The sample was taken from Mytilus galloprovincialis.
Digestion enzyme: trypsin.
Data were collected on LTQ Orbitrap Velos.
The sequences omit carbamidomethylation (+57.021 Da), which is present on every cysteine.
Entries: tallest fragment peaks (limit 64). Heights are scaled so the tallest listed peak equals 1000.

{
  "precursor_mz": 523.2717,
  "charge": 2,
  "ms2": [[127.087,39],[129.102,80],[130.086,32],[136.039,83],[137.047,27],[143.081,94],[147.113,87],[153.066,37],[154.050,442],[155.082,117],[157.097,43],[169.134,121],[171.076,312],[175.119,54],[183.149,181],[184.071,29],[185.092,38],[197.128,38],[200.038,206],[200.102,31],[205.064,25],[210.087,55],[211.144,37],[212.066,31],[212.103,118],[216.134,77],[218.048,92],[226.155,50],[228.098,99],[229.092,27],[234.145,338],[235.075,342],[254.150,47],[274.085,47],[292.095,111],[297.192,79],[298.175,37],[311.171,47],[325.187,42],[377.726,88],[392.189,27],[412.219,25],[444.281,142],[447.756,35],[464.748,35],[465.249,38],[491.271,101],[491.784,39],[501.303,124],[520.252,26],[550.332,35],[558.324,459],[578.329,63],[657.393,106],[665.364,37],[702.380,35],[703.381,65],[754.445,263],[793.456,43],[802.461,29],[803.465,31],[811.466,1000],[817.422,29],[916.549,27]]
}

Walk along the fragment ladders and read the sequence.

From precursor m/z 523.2717 and charge 2+, the neutral mass comes to 1044.529 Da.

The y ladder begins at 19.018 (water plus a proton) and is read from the C-terminus:
y1 147.113: +128.095 = K
y2 234.145: +87.032 = S
y4 444.281: +210.136 = possibly L/I + P
y5 501.303: +57.022 = G
y6 558.324: +57.021 = G
y7 657.393: +99.069 = V
y8 754.445: +97.052 = P
y9 811.466: +57.021 = G
Subtracting the last y ion from MH+: 234.07 = possibly M(+15.99) + S

For the b series, read from the N-terminus and start from a proton (1.007):
b2 235.075: +234.068 = possibly M(+15.99) + S
b3 292.095: +57.020 = G

These steps get as far as <234.068>GPVGG<210.136>SK, leaving the gaps open.

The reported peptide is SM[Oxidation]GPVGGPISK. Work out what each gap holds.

234.068 = SM[Oxidation] (calculated 234.067)
210.136 = PI (calculated 210.137)
Its calculated mass is 1044.527 Da, and the precursor gives 1044.529.

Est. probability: 99%
What each peak is:
* 147.113 = y1
* 234.145 = y2
* 444.281 = y4
* 501.303 = y5
* 558.324 = y6
* 657.393 = y7
* 754.445 = y8
* 377.726 = y8^2
* 811.466 = y9
* 235.075 = b2
* 292.095 = b3
* 129.102 = y1-H2O
* 130.086 = y1-NH3
* 216.134 = y2-H2O
* 793.456 = y9-H2O
* 171.076 = b2-CH4SO
* 228.098 = b3-CH4SO
* 274.085 = b3-H2O
* 491.271 = p-CH4SO^2
* 127.087 = GP-CO internal
* 155.082 = GP internal
* 157.097 = VG internal
* 169.134 = PV-CO internal
* 183.149 = PI-CO internal
* 197.128 = PV internal
* 205.064 = M[Oxidation]G internal
* 211.144 = PI internal
* 212.103 = GGP internal
* 254.150 = GPV internal
* 298.175 = PIS internal
* 311.171 = GPVG internal
* 325.187 = GGPI internal